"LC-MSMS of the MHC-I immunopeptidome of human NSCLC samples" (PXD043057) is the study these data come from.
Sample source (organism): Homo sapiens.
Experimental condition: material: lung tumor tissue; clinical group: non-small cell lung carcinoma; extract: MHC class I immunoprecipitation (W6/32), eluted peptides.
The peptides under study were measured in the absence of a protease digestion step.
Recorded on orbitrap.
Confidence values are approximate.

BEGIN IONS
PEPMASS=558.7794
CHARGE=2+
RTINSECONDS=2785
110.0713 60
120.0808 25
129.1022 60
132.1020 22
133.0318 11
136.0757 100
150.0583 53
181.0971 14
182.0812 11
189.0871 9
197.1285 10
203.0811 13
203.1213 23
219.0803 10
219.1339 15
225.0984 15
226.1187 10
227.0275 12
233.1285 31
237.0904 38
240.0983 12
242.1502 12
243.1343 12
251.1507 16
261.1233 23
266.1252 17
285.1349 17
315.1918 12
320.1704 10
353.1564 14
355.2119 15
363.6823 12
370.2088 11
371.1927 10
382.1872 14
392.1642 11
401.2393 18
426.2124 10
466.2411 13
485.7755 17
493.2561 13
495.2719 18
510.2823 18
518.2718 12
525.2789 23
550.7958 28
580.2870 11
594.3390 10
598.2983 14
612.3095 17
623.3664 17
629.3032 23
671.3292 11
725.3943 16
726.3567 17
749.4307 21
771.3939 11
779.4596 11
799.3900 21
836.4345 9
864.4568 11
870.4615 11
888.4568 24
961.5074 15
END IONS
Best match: MPYLSHQQL [0.99]
Formula: C50H77N13O14S | Monoisotopic mass: 1115.5434 Da | Precursor mass error: +0.8 ppm | Backbone bonds with an ion: 6 of 8 | Protein's organism: Homo sapiens | Residues whose order the peaks leave open: H6-Q8
Assigned peaks: 110.0713 = immonium H, 132.1020 = y1, 136.0757 = immonium Y, 242.1502 = y2-H2O, 243.1343 = y2-NH3, 353.1564 = int SHQ, 370.2088 = y3-H2O, 371.1927 = y3-NH3, 392.1642 = b3, 466.2411 = int LSHQ, 493.2561 = y8²⁺, 525.2789 = y4, 598.2983 = int PYLSH, 612.3095 = y5, 725.3943 = y6, 726.3567 = int PYLSHQ, 888.4568 = y7